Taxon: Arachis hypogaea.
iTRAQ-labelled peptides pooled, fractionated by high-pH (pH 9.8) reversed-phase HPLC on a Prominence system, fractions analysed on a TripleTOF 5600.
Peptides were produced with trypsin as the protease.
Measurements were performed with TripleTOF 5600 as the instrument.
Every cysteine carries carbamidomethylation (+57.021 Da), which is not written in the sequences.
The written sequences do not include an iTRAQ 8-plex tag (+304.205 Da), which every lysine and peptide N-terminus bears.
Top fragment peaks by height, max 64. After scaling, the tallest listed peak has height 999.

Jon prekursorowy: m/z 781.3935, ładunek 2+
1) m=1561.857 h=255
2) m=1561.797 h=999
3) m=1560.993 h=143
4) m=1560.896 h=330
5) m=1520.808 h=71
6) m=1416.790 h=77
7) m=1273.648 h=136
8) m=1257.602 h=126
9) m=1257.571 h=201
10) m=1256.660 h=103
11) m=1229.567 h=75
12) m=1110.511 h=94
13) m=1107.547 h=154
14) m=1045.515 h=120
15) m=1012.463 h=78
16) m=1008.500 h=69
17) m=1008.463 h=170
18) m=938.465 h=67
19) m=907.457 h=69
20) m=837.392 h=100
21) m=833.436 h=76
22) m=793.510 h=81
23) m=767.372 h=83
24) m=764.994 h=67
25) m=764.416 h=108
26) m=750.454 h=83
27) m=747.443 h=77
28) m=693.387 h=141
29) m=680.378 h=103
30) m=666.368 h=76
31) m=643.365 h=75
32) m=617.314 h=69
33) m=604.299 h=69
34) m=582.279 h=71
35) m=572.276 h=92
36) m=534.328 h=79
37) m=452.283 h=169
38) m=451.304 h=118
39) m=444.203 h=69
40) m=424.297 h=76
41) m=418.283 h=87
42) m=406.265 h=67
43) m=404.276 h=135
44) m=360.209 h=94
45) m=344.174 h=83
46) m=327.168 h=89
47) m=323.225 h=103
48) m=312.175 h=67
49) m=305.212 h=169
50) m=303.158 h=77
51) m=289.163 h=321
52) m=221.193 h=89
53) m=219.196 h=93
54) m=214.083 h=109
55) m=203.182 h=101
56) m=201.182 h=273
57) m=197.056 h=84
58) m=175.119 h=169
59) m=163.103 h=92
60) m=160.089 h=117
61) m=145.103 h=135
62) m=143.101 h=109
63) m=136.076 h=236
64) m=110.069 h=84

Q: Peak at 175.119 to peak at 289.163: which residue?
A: The gap comes to 114.044. The residue that fits is asparagine (N), residue mass 114.043.

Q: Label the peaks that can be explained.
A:
imm. Y 136.08
y1+ 175.12
y2+ 289.16
intact tag 305.21
b1+ 452.28
y5+ 604.30
b3+ 666.37
y6+ 767.37
b6+ 1045.52
y9+ 1110.51
b8+ 1273.65
precursor+ 1561.80

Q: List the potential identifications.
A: FVDEYSIDNR (prob. 99%)